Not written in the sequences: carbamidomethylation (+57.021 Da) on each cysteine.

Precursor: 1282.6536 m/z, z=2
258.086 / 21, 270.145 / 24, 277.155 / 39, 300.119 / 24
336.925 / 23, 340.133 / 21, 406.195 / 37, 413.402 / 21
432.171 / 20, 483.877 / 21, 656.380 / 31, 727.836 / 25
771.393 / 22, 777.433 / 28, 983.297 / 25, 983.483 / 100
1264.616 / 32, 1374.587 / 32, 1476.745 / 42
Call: TCEISLLATVPLPADPDDTSPPVR 60%
Neutral mass: 2563.293 Da
Ion assignments:
- 656.380: y6
- 771.393: y7
- 983.483: y9
- 1476.745: y14

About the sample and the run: This sample is of Chlamydomonas reinhardtii origin. Recorded for this sample: strain: M32; genotype: wild type; material: isolated cilia. The peptides come from proteins digested with trypsin. Fragmentation by HCD; spectra measured on Q Exactive HF.